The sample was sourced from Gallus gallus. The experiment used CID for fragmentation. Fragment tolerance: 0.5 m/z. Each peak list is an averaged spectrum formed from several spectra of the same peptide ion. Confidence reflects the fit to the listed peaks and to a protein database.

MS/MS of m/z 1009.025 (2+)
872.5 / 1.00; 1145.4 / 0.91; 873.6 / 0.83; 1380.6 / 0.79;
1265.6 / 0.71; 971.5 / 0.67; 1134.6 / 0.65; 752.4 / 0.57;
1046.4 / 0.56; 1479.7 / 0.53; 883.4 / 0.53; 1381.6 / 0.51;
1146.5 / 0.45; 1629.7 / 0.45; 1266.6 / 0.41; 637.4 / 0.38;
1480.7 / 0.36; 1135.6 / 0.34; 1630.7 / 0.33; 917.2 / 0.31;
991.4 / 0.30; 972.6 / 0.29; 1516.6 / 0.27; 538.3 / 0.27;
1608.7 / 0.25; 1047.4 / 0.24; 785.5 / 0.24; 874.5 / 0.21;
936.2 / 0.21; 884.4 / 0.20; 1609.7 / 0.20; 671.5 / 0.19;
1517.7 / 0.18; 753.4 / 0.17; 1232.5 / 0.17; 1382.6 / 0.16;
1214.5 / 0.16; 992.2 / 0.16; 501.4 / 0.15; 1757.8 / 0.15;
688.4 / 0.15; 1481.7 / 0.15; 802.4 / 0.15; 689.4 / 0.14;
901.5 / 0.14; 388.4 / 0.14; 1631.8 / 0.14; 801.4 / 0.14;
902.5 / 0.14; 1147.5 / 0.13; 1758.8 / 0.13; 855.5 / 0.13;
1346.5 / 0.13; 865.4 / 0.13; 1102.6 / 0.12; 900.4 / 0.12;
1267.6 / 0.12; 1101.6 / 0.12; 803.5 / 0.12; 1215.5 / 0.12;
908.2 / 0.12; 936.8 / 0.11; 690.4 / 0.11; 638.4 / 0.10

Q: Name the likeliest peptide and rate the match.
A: LASHEVDMYVSNGLIQLK (99%)

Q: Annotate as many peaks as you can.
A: 501.4: y4 | 671.5: y6 | 785.5: y7 | 872.5: y8 | 971.5: y9 | 1134.6: y10 | 1265.6: y11 | 1380.6: y12 | 1479.7: y13 | 1608.7: y14 | 917.2: y16++ | 538.3: b5 | 637.4: b6 | 752.4: b7 | 883.4: b8 | 1046.4: b9 | 1145.4: b10 | 1232.5: b11 | 1346.5: b12 | 1516.6: b14 | 1629.7: b15 | 1757.8: b16 | 865.4: b8-H2O | 1214.5: b11-H2O | 638.4: b6 isotope | 753.4: b7 isotope | 884.4: b8 isotope | 972.6: y9 isotope | 1047.4: b9 isotope | 1135.6: y10 isotope | 1146.5: b10 isotope | 1215.5: b11-H2O isotope | 1266.6: y11 isotope | 1381.6: y12 isotope | 1480.7: y13 isotope | 1517.7: b14 isotope | 1609.7: y14 isotope | 1630.7: b15 isotope | 1758.8: b16 isotope

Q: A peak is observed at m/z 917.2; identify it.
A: m/z 917.2 = y16++; the last 16 residues (SHEVDMYVSNGLIQLK), charge 2+.

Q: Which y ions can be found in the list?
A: y4, y6, y7, y8, y9, y10, y11, y12, y13, y14 and y16.

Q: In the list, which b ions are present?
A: b5, b6, b7, b8, b9, b10, b11, b12, b14, b15 and b16.

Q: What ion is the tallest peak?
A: It is y8 at m/z 872.5: the last 8 residues (SNGLIQLK), charge 1+.